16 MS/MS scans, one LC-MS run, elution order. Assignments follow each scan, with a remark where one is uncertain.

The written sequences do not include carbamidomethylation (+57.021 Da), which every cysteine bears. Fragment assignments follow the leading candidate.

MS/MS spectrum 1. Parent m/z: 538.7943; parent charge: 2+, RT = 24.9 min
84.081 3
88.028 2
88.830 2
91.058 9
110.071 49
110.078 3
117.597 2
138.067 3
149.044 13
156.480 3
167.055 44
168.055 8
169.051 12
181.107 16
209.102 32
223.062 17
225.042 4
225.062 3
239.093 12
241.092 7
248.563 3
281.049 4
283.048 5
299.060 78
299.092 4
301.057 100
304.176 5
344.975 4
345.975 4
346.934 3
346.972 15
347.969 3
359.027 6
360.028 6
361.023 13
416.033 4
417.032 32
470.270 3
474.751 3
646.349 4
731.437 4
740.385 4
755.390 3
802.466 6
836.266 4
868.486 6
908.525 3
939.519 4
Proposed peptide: unknown

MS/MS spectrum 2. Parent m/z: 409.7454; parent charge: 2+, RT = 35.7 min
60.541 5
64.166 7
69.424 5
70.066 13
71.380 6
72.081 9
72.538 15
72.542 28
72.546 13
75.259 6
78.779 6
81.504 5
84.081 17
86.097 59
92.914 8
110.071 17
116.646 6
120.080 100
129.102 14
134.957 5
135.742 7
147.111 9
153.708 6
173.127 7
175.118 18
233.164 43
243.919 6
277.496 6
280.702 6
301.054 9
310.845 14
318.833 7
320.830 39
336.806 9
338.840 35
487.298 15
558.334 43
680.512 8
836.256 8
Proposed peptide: no reliable match

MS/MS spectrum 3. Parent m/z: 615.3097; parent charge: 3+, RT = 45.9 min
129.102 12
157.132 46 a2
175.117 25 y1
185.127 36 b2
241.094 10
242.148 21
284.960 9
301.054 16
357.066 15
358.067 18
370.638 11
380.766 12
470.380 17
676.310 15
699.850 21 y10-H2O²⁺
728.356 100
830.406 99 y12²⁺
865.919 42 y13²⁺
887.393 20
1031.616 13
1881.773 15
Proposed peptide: LADQFM[Oxidation]PVRREFYR
P(correct): 60%
Alternative assignments: anything else, 40%

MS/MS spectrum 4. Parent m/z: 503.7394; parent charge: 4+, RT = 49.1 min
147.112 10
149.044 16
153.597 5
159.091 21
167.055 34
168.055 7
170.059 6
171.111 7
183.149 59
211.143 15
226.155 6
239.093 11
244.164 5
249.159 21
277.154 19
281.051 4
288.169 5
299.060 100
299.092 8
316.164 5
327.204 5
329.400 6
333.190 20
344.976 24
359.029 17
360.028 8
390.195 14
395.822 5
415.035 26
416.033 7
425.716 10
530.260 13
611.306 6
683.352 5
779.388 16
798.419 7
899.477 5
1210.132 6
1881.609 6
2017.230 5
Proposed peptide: unidentified

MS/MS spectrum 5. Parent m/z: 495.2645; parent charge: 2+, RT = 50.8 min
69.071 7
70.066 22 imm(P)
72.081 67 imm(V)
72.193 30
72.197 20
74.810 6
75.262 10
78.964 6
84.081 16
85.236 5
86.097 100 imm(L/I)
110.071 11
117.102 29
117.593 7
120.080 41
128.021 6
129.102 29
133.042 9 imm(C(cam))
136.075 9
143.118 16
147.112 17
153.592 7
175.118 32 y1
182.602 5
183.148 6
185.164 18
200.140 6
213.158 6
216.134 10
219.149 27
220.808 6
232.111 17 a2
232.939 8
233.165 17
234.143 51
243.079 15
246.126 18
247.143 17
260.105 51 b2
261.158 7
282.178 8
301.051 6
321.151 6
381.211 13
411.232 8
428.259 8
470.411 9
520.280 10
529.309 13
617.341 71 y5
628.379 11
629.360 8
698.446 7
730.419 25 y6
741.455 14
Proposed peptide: VCLPLTMR
P(correct): 40%
Alternative assignments: anything else, 60%

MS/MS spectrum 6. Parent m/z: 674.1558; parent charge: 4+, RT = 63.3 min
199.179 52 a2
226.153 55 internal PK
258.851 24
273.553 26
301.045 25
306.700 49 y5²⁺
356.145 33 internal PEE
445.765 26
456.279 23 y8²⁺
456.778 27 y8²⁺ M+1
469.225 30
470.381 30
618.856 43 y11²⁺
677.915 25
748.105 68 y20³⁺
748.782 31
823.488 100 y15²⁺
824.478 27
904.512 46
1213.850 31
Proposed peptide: IIPKPEELKPIAKPIDLADLRPAR
P(correct): 60%
Alternative assignments: anything else, 40%

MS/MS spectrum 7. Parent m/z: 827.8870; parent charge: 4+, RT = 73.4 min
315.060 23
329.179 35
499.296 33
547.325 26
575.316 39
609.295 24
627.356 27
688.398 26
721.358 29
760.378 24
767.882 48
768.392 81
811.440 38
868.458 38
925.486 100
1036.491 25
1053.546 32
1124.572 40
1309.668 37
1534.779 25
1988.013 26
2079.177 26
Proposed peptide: no peptide assigned

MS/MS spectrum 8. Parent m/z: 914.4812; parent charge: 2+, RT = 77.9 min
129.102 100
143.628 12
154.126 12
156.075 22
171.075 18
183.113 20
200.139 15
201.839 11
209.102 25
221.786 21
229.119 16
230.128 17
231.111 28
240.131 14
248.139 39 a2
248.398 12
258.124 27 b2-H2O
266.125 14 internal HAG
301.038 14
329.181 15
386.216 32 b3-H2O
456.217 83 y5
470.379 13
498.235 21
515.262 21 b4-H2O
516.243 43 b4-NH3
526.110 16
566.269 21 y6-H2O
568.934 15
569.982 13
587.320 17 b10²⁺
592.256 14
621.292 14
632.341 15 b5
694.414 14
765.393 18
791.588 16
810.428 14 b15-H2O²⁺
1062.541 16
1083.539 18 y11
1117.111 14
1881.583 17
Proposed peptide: QFKEVIDSLLAQHAGTA
P(correct): 80%
Alternative assignments: anything else, 20%

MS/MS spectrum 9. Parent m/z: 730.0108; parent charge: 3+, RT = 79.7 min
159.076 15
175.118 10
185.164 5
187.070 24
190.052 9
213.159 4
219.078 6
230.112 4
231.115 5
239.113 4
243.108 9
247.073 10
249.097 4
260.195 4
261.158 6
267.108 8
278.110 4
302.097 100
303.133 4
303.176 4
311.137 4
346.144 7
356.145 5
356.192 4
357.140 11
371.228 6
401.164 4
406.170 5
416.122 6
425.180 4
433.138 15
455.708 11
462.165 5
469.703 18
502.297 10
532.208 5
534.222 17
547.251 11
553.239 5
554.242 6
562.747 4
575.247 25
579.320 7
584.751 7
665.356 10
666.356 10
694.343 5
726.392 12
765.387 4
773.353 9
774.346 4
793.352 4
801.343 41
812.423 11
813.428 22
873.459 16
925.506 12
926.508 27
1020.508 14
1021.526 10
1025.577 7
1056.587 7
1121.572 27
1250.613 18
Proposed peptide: none found

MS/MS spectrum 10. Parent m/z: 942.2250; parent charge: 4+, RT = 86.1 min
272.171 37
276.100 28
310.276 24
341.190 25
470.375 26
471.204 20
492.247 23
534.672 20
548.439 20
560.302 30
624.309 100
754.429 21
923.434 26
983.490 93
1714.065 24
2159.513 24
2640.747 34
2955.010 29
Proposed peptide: no reliable match

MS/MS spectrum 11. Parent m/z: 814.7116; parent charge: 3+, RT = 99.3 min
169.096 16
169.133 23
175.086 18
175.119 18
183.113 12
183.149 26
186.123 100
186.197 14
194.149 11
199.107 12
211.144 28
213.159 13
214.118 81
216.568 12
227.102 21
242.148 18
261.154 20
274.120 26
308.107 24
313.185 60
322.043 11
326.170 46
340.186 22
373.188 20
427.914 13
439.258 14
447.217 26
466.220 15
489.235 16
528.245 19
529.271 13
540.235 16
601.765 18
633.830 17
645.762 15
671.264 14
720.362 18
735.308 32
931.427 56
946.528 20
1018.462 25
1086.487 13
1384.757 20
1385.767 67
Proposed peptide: no peptide assigned

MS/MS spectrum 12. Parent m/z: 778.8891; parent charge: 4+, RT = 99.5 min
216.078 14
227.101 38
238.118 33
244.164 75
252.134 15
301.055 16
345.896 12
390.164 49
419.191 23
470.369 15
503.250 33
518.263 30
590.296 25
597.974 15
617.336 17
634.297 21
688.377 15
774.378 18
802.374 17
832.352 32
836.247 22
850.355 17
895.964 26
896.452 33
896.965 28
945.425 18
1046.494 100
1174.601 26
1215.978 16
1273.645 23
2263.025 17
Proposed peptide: not identified

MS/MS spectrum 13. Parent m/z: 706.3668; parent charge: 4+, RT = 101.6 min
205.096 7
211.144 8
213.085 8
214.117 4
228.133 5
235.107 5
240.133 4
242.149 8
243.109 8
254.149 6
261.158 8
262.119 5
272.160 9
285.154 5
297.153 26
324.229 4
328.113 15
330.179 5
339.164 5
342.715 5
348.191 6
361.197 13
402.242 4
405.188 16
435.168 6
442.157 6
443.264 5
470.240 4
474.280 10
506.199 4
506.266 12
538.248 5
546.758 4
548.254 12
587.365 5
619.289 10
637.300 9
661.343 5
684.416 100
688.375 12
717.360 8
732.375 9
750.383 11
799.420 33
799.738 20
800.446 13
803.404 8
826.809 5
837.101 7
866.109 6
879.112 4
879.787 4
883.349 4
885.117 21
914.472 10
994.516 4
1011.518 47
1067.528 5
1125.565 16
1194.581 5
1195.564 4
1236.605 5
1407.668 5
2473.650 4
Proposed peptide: no confident match

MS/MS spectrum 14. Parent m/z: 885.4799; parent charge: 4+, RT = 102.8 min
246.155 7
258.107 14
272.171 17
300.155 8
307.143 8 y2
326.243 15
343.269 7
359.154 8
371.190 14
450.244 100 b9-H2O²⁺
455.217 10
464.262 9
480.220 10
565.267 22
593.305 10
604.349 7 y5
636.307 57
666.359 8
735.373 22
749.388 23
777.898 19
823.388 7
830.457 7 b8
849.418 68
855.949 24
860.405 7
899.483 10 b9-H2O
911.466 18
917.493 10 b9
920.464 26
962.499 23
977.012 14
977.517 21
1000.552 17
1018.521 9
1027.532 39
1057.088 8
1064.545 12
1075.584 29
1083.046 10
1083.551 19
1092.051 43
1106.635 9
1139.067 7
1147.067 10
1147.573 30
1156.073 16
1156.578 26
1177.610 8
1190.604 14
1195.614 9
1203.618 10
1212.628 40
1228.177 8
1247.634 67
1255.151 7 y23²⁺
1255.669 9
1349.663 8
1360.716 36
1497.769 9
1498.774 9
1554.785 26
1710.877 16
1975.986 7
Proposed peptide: KLEASTSLSIPSAQQALLAEAQAILREDIALCK
P(correct): 40%
Alternative assignments: anything else, 60%

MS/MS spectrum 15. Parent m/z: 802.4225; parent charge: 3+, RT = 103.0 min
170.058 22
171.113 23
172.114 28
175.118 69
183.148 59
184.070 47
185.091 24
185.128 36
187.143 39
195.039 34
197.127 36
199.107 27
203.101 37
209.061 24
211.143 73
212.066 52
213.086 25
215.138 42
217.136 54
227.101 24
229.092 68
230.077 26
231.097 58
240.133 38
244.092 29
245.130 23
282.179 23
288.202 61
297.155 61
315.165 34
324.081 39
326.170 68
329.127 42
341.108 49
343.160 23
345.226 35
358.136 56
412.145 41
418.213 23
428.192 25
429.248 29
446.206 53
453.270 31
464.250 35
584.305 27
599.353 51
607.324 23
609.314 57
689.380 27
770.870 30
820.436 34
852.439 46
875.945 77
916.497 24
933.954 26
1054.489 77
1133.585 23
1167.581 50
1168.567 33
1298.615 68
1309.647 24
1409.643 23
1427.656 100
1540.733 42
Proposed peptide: unknown

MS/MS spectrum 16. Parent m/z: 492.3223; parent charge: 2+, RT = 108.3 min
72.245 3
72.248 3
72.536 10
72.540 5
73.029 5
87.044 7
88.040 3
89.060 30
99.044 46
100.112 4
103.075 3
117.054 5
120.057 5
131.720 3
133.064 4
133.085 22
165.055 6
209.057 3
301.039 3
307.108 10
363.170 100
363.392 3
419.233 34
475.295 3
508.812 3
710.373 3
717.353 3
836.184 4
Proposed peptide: no peptide assigned

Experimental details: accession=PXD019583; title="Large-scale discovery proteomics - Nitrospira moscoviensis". Sampled organism(s): Nitrospira moscoviensis. The sample: run type: fraction series; strain: M-1; genome: NZ_CP011801.1; material: cells; medium: NOB mineral salts medium with nitrite; setting: membrane bioreactor, steady state; extract: soluble protein fraction, high pH reversed-phase fractionated; fraction: high pH fraction 7. Proteolysis: trypsin. Data acquired on Q Exactive.